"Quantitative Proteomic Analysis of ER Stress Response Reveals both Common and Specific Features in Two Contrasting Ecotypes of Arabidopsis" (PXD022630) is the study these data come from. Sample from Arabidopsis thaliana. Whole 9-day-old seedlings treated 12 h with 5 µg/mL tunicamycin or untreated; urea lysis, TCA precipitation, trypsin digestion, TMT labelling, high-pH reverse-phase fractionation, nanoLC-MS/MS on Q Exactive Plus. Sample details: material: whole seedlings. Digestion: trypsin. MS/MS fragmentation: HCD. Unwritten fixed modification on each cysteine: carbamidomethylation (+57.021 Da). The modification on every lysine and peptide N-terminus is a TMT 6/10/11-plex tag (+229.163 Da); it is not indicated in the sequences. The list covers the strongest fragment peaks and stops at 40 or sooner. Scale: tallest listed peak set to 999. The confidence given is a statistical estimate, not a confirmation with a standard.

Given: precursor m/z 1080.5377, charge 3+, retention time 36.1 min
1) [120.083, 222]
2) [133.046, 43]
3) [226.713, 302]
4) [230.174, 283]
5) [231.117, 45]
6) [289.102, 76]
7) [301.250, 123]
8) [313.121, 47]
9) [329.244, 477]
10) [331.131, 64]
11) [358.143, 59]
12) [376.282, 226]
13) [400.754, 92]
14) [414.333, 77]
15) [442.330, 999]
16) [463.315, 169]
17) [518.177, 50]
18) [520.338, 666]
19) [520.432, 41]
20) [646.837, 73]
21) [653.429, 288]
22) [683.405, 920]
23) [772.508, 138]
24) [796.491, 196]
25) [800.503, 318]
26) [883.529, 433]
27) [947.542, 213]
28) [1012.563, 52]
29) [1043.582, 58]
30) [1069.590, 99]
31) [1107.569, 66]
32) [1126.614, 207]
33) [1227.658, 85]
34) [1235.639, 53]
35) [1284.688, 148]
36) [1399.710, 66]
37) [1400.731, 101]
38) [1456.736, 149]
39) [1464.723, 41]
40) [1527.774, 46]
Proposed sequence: VIPNFM(ox)CQGGDFTAGN(deam)GTGGESIYGSK
Conf.: 95%
Other contenders: nothing close
PTMs: oxidation on M6 and deamidation on N16
Theoretical neutral mass: 3238.5317 Da
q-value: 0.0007
From protein: Peptidyl-prolyl cis-trans isomerase CYP18-3 (CYP18-3, P34790)
Protein positions: 63-89
Organism: Arabidopsis thaliana
Neutral mass: 3238.591 Da
Marked peaks:
120.083	immonium F
133.046	immonium C(cam)
230.174	tag ion
289.102	internal CQ
301.250	a1+
329.244	b1+
331.131	internal GN(deam)GT
358.143	internal QGGD
376.282	y1+
414.333	a2+
442.330	b2+
463.315	y2+
520.338	y3+
653.429	b4+
683.405	y4+
772.508	a5+
796.491	y5+
800.503	b5+
883.529	y6+
947.542	b6+
1012.563	y7+
1043.582	b7-CH4SO+
1069.590	y8+
1107.569	b7+
1126.614	y9+
1227.658	y10+
1235.639	b8+
1284.688	y11+
1399.710	y12+
1400.731	y12+ M+1
1456.736	y13+
1527.774	y14+